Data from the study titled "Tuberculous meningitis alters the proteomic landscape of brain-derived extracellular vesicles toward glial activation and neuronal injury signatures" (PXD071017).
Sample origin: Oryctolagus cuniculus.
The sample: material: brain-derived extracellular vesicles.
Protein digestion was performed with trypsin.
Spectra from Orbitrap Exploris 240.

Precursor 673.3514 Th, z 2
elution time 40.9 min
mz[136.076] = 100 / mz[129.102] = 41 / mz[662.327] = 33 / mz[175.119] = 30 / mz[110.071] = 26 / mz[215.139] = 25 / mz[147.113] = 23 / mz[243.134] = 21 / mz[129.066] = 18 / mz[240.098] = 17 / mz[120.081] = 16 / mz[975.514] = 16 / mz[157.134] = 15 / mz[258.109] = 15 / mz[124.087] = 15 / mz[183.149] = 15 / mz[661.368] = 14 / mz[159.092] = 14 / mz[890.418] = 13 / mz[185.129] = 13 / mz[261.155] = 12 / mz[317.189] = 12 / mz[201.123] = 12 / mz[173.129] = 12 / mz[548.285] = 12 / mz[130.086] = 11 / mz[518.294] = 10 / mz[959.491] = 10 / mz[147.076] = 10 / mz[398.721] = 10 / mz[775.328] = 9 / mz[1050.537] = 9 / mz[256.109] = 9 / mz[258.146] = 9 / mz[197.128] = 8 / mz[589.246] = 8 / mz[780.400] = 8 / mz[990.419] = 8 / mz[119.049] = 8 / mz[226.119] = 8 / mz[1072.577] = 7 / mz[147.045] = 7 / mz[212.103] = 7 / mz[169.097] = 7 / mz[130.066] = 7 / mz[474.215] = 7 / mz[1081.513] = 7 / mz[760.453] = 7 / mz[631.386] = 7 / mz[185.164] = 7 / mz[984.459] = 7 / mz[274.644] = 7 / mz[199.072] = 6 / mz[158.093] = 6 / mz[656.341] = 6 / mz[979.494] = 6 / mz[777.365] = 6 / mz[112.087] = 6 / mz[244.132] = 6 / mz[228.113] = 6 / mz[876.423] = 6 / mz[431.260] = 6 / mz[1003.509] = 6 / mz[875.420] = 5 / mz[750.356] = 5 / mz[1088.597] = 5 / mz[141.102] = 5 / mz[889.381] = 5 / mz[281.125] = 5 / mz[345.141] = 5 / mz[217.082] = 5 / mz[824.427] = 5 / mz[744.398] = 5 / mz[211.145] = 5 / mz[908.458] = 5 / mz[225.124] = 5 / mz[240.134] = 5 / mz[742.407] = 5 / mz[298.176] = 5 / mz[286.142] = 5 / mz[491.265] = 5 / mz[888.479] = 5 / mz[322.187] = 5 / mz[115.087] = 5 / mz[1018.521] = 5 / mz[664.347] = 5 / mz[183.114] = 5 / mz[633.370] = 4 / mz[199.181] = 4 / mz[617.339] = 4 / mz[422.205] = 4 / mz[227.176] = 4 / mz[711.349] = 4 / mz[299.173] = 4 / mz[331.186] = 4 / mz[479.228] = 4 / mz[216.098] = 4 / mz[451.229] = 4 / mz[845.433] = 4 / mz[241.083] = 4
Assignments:
y1-H2O: 129.10
y1: 147.11
b2-H2O: 240.10
y9: 975.51
b2: 258.11
y2: 261.16
y1-NH3: 130.09
y5: 518.29
y2-NH3: 244.13
y4: 431.26
y10: 1088.60
y7-NH3: 742.41
y8: 888.48
precursor-H2O^2: 664.35
b2-NH3: 241.08
Proposed peptide: EQISEQLSGLNK
Confidence: high, 90%
Elemental formula: C56H96N16O22
Mass error: -0.2 ppm
Backbone bonds with an ion: 7 of 11
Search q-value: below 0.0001
From protein: Actin cross-linking family 7 (MACF1, A0A5F9DUI0)